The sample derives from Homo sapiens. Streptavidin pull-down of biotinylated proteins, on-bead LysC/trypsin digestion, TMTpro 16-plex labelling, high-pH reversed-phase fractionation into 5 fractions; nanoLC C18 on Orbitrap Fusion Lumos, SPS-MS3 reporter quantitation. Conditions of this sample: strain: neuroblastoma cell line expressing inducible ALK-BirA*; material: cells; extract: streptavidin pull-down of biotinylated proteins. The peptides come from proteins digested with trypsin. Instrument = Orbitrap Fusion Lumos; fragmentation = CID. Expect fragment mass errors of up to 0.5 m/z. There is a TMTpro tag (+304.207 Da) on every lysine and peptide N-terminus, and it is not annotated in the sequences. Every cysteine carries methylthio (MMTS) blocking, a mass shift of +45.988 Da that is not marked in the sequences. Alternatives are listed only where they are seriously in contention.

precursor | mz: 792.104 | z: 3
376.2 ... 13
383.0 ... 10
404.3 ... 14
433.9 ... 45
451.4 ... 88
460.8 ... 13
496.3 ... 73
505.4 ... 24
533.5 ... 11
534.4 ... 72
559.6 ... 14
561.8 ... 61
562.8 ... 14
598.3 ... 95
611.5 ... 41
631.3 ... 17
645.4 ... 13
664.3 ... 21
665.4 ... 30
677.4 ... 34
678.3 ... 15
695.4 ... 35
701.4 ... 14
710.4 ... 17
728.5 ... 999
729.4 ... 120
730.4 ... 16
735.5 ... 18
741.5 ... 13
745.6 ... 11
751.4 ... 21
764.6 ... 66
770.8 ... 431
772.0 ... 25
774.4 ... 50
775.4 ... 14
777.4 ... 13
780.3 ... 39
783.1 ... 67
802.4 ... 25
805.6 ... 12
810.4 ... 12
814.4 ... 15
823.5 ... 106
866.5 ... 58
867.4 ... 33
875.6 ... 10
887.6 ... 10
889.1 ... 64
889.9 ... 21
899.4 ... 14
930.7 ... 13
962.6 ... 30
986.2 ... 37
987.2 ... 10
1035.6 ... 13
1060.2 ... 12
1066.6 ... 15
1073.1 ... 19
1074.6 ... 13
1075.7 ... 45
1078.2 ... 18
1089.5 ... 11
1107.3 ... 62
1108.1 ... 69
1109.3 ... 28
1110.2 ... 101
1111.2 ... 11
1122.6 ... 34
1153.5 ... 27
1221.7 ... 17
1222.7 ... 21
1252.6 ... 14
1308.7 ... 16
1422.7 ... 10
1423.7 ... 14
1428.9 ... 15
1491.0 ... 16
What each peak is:
433.9	y4^2
451.4	y1
496.3	b8-H2O^2
505.4	b8^2
561.8	b9^2
598.3	y2
611.5	b10^2
677.4	b4
678.3	b4 isotope
729.4	y3
730.4	y3 isotope
823.5	b14^2 or a6
866.5	y4
867.4	y4 isotope
889.1	b15^2
986.2	y16^2
1122.6	b9
1153.5	y7
Peptide call: VSSVSSSALVSSLHMM[+15.9949]K
Posterior probability: 0.98
Theoretical neutral mass: 2373.2893 Da
Matched intensity: 26%
Cleavages seen: 9 of 16
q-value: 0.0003
Protein's organism: Homo sapiens